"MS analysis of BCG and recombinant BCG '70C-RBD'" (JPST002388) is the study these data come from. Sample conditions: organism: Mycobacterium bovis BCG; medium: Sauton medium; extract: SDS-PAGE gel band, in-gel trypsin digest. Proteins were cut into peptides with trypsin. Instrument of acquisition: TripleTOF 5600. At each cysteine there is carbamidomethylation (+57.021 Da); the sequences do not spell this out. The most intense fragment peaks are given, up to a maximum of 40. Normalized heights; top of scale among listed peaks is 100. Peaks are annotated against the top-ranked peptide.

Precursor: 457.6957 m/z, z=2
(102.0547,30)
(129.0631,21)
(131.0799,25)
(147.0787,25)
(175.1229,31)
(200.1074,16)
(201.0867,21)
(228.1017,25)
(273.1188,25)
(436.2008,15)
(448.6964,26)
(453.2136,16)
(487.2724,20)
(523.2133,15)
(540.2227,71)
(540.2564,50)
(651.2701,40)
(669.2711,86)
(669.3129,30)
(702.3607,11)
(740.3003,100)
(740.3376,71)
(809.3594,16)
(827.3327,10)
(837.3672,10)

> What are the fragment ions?
- 102.0547: Imm-E
- 147.0787: a2
- 175.1229: y1
- 228.1017: b3-H2O
- 273.1188: y2-NH3
- 436.2008: y3-NH3
- 448.6964: parent-H2O^2+
- 453.2136: y3
- 523.2133: y4-NH3
- 540.2564: y4
- 651.2701: y5-H2O
- 669.2711: y5
- 740.3003: b7
- 740.3376: y6
- 809.3594: y7-H2O
- 827.3327: y7

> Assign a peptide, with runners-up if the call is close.
1) SSAESYDR, 99%

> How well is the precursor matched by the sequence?
The m/z calculates to 457.6961, so the error is -1.0 ppm.